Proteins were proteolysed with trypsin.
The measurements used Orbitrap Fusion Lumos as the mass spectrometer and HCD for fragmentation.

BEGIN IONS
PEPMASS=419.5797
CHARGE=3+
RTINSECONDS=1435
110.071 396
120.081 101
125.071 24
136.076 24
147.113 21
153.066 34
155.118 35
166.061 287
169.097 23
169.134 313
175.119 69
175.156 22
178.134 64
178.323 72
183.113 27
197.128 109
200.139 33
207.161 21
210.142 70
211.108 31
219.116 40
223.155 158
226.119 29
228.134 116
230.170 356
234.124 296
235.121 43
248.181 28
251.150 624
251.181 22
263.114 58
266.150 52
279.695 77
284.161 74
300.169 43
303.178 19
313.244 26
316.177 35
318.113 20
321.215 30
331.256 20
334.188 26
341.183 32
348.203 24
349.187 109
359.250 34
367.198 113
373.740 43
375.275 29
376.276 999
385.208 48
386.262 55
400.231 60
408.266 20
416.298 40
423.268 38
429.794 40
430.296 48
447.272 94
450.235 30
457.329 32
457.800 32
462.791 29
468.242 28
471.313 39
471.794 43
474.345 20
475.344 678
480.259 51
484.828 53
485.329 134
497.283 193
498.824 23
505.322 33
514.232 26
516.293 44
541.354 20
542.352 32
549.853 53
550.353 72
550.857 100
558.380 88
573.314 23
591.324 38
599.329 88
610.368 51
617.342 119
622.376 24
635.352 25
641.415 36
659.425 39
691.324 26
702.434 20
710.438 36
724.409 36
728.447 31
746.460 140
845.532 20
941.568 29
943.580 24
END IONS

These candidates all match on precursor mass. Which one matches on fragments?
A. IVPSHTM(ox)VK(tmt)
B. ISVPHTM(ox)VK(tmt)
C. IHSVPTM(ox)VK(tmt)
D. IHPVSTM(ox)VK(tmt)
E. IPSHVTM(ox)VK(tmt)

Answer: D, IHPVSTM(ox)VK(tmt). Matched b and y ions per candidate: 4 for A, 4 for B, 5 for C, 7 for D and 4 for E.

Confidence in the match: 99%
Assignments: {"376.276": "y1", "475.344": "y2", "251.150": "b2", "110.071": "immonium H", "230.170": "cleaved tag", "223.155": "a2", "746.460": "y5-64", "617.342": "b6-18", "447.272": "b4", "558.380": "y3-64", "284.161": "internal-PVS", "266.150": "internal-PVS-18", "385.208": "internal-PVST", "516.293": "b5-18", "659.425": "y4-64", "359.250": "y1-17", "334.188": "internal-HPV", "635.352": "b6", "348.203": "b3", "622.376": "y3", "845.532": "y6-64", "303.178": "y3-17^2"}